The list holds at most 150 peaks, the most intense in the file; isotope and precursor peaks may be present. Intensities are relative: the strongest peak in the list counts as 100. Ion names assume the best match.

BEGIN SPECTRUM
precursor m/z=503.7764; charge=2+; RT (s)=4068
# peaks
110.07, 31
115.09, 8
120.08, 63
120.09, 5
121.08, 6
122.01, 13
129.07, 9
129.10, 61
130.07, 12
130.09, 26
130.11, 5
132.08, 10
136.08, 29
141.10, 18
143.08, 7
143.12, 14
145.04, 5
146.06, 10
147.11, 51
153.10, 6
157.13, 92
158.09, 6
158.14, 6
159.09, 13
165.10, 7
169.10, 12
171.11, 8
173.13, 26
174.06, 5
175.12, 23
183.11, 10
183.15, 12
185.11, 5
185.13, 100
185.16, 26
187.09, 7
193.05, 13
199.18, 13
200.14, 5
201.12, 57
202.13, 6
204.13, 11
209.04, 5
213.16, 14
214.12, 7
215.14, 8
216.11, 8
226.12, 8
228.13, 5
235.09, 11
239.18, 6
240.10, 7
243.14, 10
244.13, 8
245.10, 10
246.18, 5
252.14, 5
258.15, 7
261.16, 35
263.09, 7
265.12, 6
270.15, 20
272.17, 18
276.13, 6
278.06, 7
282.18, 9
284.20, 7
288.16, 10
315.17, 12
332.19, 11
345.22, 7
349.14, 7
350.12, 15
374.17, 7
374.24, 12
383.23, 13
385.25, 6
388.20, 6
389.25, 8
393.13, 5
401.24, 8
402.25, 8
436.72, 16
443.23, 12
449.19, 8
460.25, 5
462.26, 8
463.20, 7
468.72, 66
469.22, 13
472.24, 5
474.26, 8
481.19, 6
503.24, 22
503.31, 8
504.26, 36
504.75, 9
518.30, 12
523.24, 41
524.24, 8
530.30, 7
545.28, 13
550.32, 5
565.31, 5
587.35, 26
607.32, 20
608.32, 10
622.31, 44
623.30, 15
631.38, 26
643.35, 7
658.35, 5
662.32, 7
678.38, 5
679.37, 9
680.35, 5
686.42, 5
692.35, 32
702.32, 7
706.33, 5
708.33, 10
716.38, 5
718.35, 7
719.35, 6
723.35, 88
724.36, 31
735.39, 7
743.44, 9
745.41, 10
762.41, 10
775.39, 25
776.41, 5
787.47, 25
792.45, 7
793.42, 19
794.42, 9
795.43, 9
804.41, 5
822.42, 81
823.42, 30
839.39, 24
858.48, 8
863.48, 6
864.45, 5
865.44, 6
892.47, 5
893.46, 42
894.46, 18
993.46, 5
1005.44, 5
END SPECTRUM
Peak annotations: 147.11: y1+ +K, 261.16: y2+ +N, 374.24: y3+ +I, 523.24: y4+ +C(mmts), 622.31: y5+ +V, 723.35: y6+ +T, 822.42: y7+ +V, 893.46: y8+ +A, 185.13: b2+ +LA, 284.20: b3+ +V, 385.25: b4+ +T, 129.10: y1-H2O+, 130.09: y1-NH3+, 244.13: y2-NH3+, 706.33: y6-NH3+, 804.41: y7-H2O+, 157.13: a2+, 350.12: int. TVC(mmts), 449.19: int. VTVC(mmts), 130.11: y1-H2O+ 13C, 158.14: a2+ 13C, 524.24: y4+ 13C, 623.30: y5+ 13C, 724.36: y6+ 13C, 823.42: y7+ 13C, 894.46: y8+ 13C
Best hit: LAVTVC(mmts)INK
ID confidence: 0.99
Close rivals: none
Bonds covered: 8 of 8
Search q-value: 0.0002
Protein match: 116 kDa U5 small nuclear ribonucleoprotein component (Eftud2, F1LM66)

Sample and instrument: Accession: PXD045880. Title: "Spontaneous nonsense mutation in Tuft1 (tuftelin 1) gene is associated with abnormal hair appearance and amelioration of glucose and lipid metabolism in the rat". This sample is of Rattus norvegicus origin. Sample details: strain: BXH6 recombinant inbred; material: liver; genotype: wild type. Proteins were digested with trypsin. Peptides were fragmented with HCD and the spectra were recorded on Orbitrap Exploris 480.